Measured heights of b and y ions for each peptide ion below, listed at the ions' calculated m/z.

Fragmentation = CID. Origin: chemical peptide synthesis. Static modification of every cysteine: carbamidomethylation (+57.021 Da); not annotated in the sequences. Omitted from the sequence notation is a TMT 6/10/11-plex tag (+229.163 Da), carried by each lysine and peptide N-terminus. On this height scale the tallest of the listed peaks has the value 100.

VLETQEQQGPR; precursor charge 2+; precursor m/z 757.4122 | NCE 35
272.172: 2 = y2;
329.239: 48 = b1;
442.323: 27 = b2;
457.252: 6 = y4;
571.365: 51 = b3;
585.310: 41 = y5;
593.297: 1 = y10^2;
672.413: 15 = b4;
714.353: 12 = y6;
800.472: 17 = b5;
842.411: 14 = y7;
929.514: 46 = b6;
943.459: 59 = y8;
1057.573: 18 = b7;
1072.502: 40 = y9;
1185.586: 100 = y10;
1242.653: 12 = b9;
1339.706: 6 = b10

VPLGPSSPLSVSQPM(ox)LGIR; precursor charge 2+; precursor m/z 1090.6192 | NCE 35
329.239: 19 = b1;
539.375: 14 = b3;
596.397: 14 = b4;
702.397: 19 = y6;
792.924: 5 = y15^2;
821.435: 10 = y16^2;
830.455: 10 = y7;
867.514: 14 = b7;
917.487: 29 = y8;
926.503: 100 = y18^2;
1016.556: 10 = y9;
1103.588: 5 = y10;
1263.751: 5 = b11;
1313.725: 24 = y12;
1350.783: 5 = b12;
1400.757: 5 = y13;
1478.842: 14 = b13;
1584.841: 14 = y15;
1641.863: 10 = y16;
1852.000: 76 = y18

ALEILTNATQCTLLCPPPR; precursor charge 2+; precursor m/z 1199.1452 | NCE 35
369.224: 6 = y3;
414.291: 25 = b2;
466.277: 100 = y4;
543.334: 90 = b3;
626.308: 68 = y5;
656.418: 68 = b4;
671.834: 4 = y11^2;
707.352: 1 = y12^2;
739.392: 26 = y6;
769.502: 71 = b5;
852.476: 26 = y7;
870.550: 44 = b6;
871.440: 17 = y15^2;
927.982: 6 = y16^2;
953.524: 26 = y8;
984.593: 28 = b7;
1055.630: 47 = b8;
1113.554: 47 = y9;
1156.677: 44 = b9;
1241.613: 19 = y10;
1284.736: 22 = b10;
1342.661: 42 = y11;
1413.698: 40 = y12;
1444.767: 8 = b11;
1527.741: 58 = y13;
1545.814: 14 = b12;
1628.788: 71 = y14;
1658.898: 21 = b13;
1741.872: 57 = y15;
1771.983: 53 = b14;
1854.956: 26 = y16;
1932.013: 64 = b15